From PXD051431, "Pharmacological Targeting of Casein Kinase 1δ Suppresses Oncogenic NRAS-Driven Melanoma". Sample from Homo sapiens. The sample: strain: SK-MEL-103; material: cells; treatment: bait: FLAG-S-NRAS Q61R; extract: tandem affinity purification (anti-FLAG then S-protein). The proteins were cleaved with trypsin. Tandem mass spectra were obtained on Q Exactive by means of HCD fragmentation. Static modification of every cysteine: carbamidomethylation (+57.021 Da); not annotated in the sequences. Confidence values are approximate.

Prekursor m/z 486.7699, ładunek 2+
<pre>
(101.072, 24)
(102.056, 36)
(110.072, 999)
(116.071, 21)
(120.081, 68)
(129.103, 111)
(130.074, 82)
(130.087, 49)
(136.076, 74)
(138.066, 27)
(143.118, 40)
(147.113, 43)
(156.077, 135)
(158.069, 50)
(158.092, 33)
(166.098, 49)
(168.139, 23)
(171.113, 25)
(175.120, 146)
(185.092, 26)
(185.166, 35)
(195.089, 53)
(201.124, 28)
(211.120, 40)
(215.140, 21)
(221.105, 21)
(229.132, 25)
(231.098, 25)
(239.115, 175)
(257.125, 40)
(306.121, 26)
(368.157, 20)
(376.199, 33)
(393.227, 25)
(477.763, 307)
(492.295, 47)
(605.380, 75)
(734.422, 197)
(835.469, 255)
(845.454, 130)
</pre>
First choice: HTEIVFAR (0.99)
PTMs: none; Formula: C44H69N13O12; Calculated monoisotopic mass: 971.5189 Da; Precursor mass error: +6.6 ppm; Matched intensity: 69%; Backbone bonds with an ion: 6 of 7; Order not shown by the fragments: F6-A7
Fragment assignments: {"imm E": 102.056, "imm H": 110.072, "imm F": 120.081, "y1-NH3": 158.092, "y1": 175.120, "a2": 211.120, "b2-H2O": 221.105, "y2-NH3": 229.132, "int. TE": 231.098, "b2": 239.115, "b3": 368.157, "y3-NH3": 376.199, "y3": 393.227, "precursor-H2O++": 477.763, "y4": 492.295, "y5": 605.380, "y6": 734.422, "y7": 835.469}